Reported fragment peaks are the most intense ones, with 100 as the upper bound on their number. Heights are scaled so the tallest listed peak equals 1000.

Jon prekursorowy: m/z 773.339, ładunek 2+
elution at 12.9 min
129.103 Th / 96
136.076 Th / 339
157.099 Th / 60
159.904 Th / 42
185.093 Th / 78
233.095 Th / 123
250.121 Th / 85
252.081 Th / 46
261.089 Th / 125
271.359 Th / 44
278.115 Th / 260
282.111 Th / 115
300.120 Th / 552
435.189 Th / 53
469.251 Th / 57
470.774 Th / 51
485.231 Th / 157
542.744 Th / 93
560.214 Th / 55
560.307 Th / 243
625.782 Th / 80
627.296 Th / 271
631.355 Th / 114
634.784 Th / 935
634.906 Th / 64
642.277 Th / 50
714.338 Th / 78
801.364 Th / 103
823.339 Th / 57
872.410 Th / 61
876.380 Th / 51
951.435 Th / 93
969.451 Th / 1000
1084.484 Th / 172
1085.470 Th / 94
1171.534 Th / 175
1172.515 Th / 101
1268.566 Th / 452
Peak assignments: 627.296 [y5] | 714.338 [y6] | 801.364 [y7] | 872.410 [y8] | 969.451 [y9] | 485.231 [y9(2+)] | 1084.484 [y10] | 542.744 [y10(2+)] | 1268.566 [y12] | 634.784 [y12(2+)] | 278.115 [b2] | 129.103 [y1-18] | 951.435 [y9-18] | 625.782 [y12-18(2+)] | 261.089 [b2-17] | 250.121 [a2] | 157.099 [PS-28 internal] | 185.093 [PS internal] | 282.111 [PSD-18 internal] | 300.120 [PSD internal] | 136.076 [Y immonium]
Leading candidate: YNPSDPASSPHMDK
Reliability: confident, 99%
Formula: C65H96N18O24S | Calculated monoisotopic mass: 1544.6566 Da | Matched intensity: 79% | Bond coverage: 7 of 13 | Observed mass: 1544.663 Da

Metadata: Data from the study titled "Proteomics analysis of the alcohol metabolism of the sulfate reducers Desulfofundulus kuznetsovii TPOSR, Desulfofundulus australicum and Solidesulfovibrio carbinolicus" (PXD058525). Recorded for this sample: material: cells; genotype: wild type; treatment: electron donor: methanol; dose: 20 mM; medium: sulfate basal medium with cobalt and vitamin B12; time: mid-exponential phase. Peptides were generated by digestion with trypsin. The fragmentation method was HCD, and the measurements were made on Orbitrap Exploris 480.